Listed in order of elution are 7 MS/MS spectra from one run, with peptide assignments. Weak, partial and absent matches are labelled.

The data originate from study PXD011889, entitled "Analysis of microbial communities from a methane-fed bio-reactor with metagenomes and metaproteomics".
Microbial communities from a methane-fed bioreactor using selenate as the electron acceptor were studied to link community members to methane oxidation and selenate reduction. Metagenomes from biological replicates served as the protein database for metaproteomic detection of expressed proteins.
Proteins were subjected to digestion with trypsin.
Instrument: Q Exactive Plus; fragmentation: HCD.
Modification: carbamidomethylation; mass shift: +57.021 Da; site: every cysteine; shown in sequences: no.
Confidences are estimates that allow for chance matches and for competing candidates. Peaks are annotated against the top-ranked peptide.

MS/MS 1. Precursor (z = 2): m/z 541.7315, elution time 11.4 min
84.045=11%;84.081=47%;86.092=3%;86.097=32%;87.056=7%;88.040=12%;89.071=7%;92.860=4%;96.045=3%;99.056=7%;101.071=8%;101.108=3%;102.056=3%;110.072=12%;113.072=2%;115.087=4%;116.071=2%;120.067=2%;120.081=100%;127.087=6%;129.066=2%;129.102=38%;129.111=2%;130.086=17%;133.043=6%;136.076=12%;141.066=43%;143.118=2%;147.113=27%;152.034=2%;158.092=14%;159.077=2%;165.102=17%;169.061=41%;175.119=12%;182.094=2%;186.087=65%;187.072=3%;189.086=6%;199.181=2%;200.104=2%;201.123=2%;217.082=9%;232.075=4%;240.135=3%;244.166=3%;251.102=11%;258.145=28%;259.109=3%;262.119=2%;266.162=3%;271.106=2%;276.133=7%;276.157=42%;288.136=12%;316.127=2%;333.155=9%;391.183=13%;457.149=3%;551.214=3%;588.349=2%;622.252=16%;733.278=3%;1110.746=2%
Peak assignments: 147.113 [y1 +K] | 276.157 [y2 +E] | 391.183 [y3 +N(+0.98)] | 551.214 [y4 +C] | 622.252 [y5 +A] | 186.087 [b2 +AN] | 333.155 [b3 +F] | 129.102 [y1-H2O] | 130.086 [y1-NH3] | 258.145 [y2-H2O] | 733.278 [y6-NH3] | 169.061 [b2-NH3] | 316.127 [b3-NH3] | 158.092 [a2] | 200.104 [int. QA] | 232.075 [int. AC] | 262.119 [int. NF] | 276.133 [int. FQ] | 84.045 [imm(E-H2O)] | 84.081 [imm(K-NH3)] | 87.056 [imm(N)] | 101.071 [imm(Q)] | 101.108 [imm(K)] | 102.056 [imm(E)] | 120.081 [imm(F)] | 133.043 [imm(C(cam))]
Peptide: ANFQACN(+0.98)EK (secure)
Matched intensity: 67%; Backbone bonds with an ion: 7 of 8; Protein match: Uncharacterized protein (LMG27198_02870, A0A9W6LQ94); Stretches of unproven order: A1-N2

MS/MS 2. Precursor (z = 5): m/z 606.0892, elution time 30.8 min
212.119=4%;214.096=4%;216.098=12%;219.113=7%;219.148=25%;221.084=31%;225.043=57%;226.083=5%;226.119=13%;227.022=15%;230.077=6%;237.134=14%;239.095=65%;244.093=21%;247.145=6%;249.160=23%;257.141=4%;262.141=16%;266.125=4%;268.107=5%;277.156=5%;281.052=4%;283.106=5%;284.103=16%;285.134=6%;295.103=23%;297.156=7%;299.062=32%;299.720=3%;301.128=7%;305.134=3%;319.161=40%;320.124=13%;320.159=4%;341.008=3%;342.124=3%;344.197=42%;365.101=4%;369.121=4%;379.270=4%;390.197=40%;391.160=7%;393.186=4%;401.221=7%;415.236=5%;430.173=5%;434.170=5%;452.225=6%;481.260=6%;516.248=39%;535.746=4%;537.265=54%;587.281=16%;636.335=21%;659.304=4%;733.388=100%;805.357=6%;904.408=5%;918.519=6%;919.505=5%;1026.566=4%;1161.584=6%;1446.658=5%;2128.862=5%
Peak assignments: 262.141 [y2 +DK] | 319.161 [y3 +G] | 390.197 [y4 +A] | 537.265 [y5 +F] | 636.335 [y6 +V] | 733.388 [y7 +P] | 918.519 [y9 +GK] | 1161.584 [y11 +NE] | 344.197 [b3 +PVF] | 401.221 [b4 +G] | 516.248 [b5 +D] | 244.093 [int. AGD] | 320.124 [int. FGD] | 342.124 [int. GM(+15.99)H] | 391.160 [int. FAGD] | 415.236 [int. PVFA] | 430.173 [int. WNE] | 434.170 [int. FGDN] | 452.225 [int. VHQS] | 587.281 [int. PVFAGD]
Peptide: PVFGDNGSGM(+15.99)HVHQSIWNEGKPVFAGDK (probable)
Matched intensity: 49%; Backbone bonds with an ion: 11 of 27; Protein match: Glutamine synthetase (glnA, A0A9W6GT21); Stretches of unproven order: P1-F3, N6-W17, N18-E19, G20-K21, D27-K28

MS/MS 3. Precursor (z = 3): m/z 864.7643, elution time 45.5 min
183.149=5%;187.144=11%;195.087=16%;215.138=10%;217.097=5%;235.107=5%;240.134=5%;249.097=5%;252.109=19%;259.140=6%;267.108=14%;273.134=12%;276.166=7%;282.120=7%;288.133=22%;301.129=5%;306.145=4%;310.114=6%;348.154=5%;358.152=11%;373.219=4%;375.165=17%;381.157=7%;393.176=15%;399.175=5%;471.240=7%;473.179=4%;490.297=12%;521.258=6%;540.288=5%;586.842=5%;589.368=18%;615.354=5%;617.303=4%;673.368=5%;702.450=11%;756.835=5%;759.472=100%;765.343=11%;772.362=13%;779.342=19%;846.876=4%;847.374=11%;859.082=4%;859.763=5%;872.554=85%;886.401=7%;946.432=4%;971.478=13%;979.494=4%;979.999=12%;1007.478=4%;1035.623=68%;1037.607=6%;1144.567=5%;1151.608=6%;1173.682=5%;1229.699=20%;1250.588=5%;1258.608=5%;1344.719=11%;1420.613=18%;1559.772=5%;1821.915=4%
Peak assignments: 779.342 [y6] | 589.368 [b5] | 702.450 [b6 +L] | 759.472 [b7 +G] | 859.082 [parent-NH3^3+]
Peptide: ALKLYLGSFRN(+0.98)HGAFHEDCTVR (outside chance)

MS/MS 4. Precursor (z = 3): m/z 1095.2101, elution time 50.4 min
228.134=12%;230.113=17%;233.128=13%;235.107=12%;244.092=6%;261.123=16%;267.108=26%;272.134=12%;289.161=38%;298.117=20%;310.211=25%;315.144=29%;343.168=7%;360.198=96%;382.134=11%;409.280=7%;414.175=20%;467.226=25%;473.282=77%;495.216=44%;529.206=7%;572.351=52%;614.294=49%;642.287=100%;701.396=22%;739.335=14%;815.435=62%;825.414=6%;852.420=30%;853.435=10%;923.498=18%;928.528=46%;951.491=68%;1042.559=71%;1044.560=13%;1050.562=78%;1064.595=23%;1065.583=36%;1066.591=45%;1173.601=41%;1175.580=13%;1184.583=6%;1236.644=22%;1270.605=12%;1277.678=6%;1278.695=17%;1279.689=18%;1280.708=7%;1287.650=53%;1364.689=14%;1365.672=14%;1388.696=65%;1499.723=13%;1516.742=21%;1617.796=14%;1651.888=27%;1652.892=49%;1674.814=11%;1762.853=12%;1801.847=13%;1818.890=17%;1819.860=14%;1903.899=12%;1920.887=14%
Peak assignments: nothing assigned
Peptide: unassigned

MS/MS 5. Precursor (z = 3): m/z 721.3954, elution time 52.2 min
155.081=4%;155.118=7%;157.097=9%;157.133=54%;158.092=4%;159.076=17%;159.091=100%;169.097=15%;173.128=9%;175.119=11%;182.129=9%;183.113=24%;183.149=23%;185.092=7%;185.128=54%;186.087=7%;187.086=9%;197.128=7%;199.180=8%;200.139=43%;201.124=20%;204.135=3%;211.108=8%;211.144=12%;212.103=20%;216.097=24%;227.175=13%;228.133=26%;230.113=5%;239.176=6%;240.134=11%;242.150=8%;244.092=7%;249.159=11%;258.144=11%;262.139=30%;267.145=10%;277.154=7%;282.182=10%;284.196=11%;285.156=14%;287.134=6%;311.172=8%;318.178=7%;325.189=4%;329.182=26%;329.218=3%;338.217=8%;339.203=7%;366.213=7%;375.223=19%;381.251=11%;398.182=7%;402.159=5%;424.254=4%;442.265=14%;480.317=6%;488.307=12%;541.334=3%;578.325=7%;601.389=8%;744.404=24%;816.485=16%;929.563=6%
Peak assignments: 262.139 [y2 +DK] | 375.223 [y3 +L] | 488.307 [y4 +L] | 601.389 [y5 +L] | 816.485 [y7 +SQ] | 929.563 [y8 +L] | 185.128 [b2 +AL] | 284.196 [b3 +V] | 442.265 [b5 +TG] | 541.334 [b6 +V] | 424.254 [b5-H2O] | 157.133 [a2] | 240.134 [int. VTG-H2O] | 244.092 [int. DGA] | 258.144 [int. VTG] | 287.134 [int. TGQ] | 311.172 [int. LSQ-H2O] | 329.182 [int. LSQ] | 402.159 [int. TGQD]
Peptide: ALVTGVTGQDGAYLSQLLLDK (favoured)

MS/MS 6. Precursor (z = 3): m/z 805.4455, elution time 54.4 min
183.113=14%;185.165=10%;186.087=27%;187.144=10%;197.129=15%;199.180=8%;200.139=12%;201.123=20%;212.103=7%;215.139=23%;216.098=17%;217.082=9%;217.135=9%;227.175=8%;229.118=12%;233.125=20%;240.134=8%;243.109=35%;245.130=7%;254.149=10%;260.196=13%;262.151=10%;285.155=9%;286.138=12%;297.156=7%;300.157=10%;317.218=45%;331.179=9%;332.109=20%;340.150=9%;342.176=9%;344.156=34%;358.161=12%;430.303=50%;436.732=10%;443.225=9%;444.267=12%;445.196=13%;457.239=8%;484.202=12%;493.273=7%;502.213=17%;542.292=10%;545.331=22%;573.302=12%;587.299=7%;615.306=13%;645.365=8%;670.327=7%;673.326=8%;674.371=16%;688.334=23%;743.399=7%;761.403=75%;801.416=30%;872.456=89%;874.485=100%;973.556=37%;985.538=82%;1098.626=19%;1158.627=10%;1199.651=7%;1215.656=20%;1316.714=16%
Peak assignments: 260.196 [y2 +IK] | 317.218 [y3 +G] | 430.303 [y4 +L] | 545.331 [y5 +D] | 674.371 [y6 +E] | 200.139 [b2 +KA] | 331.179 [b3 +M] | 444.267 [b4 +L] | 573.302 [b5 +E] | 688.334 [b6 +D] | 801.416 [b7 +I] | 872.456 [b8 +A] | 436.732 [b8^2+] | 985.538 [b9 +I] | 493.273 [b9^2+] | 1098.626 [b10 +L] | 542.292 [y10-NH3^2+] | 183.113 [b2-NH3] | 670.327 [b6-H2O] | 216.098 [int. TGG] | 286.138 [int. DLG] | 300.157 [int. DIA] | 340.150 [int. LED-H2O] | 358.161 [int. LED]
Peptide: KAMLEDIAILTGGELIAEDLGIK isolated at M+1 (secure)
Matched intensity: 44%; Backbone bonds with an ion: 14 of 22; Protein match: Chaperonin GroEL (groL, A0ABX6EJM1); Stretches of unproven order: K1-A2, T11-A17, I22-K23

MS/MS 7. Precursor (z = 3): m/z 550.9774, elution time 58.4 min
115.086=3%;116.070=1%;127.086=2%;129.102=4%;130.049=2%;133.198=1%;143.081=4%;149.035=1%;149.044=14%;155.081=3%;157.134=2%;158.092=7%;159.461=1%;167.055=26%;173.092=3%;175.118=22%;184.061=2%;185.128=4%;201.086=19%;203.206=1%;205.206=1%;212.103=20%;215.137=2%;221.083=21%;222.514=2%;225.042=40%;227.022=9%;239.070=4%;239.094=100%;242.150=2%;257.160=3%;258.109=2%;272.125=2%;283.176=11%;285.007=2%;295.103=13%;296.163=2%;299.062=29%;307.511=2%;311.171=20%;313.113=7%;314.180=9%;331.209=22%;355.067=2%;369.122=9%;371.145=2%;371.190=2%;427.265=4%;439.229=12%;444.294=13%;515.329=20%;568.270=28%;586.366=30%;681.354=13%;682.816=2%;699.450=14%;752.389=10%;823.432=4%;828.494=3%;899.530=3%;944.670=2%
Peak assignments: 175.118 [y1 +R] | 331.209 [y3 +GV] | 444.294 [y4 +L] | 515.329 [y5 +A] | 586.366 [y6 +A] | 699.450 [y7 +L] | 828.494 [y8 +E] | 899.530 [y9 +A] | 212.103 [b2 +(+26.02)-NA] | 311.171 [b3 +V] | 439.229 [b4 +Q] | 568.270 [b5 +E] | 681.354 [b6 +L] | 752.389 [b7 +A] | 823.432 [b8 +A] | 158.092 [y1-NH3] | 257.160 [y2-NH3] | 314.180 [y3-NH3] | 427.265 [y4-NH3] | 283.176 [a3] | 115.086 [int. AA-CO] | 143.081 [int. AA] | 157.134 [int. LA-CO] | 173.092 [int. AE-CO] | 185.128 [int. LA] | 201.086 [int. AE] | 242.150 [int. ALG] | 258.109 [int. QE] | 272.125 [int. AAE] | 371.190 [int. QEL]
Peptide: (+26.02)-NAVQELAAELAALGVR (probable)
Matched intensity: 50%; Backbone bonds with an ion: 13 of 15; Stretches of unproven order: N1-A2, G14-V15